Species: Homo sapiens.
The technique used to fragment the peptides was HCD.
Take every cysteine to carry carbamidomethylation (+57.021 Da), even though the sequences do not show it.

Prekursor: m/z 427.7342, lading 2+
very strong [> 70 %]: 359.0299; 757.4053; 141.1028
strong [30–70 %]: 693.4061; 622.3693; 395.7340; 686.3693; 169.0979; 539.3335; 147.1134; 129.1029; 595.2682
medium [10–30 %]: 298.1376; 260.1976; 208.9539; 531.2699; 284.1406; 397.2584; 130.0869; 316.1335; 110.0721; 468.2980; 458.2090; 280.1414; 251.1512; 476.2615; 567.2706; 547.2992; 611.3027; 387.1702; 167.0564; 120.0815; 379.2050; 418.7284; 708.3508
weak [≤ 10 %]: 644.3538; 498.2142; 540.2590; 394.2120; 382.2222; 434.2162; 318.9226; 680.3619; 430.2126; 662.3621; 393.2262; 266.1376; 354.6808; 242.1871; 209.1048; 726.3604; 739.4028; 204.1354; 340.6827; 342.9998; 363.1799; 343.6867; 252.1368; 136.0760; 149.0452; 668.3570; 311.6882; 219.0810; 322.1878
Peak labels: 147.1134 -> y1 +K; 260.1976 -> y2 +L; 397.2584 -> y3 +H; 468.2980 -> y4 +A; 539.3335 -> y5 +A; 686.3693 -> y6 +M[Oxidation]; 343.6867 -> y6 2+; 757.4053 -> y7 +A; 379.2050 -> y7 2+; 169.0979 -> b2 +PA; 316.1335 -> b3 +M[Oxidation]; 387.1702 -> b4 +A; 458.2090 -> b5 +A; 595.2682 -> b6 +H; 298.1376 -> b6 2+; 708.3508 -> b7 +L; 354.6808 -> b7 2+; 129.1029 -> y1-H2O; 130.0869 -> y1-NH3; 242.1871 -> y2-H2O; 622.3693 -> y6-CH4SO; 311.6882 -> y6-CH4SO 2+; 693.4061 -> y7-CH4SO; 252.1368 -> b3-CH4SO; 394.2120 -> b5-CH4SO; 531.2699 -> b6-CH4SO; 644.3538 -> b7-CH4SO; 141.1028 -> a2; 430.2126 -> a5; 567.2706 -> a6; 680.3619 -> a7; 395.7340 -> precursor-CH4SO 2+; 418.7284 -> precursor-H2O 2+; 209.1048 -> int(AH); 219.0810 -> int(AM[Oxidation]); 251.1512 -> int(HL); 280.1414 -> int(AAH); 322.1878 -> int(AHL); 393.2262 -> int(AAHL); 110.0721 -> Imm-H
Suggested sequence: PAM[Oxidation]AAHLK
Certainty: 0.99
Formula: C37H63N11O10S
Theoretical neutral mass: 853.4480 Da
Precursor mass error: +6.8 ppm
Intensity explained: 76%
Bonds covered: 7 of 7
Order taken from the database: none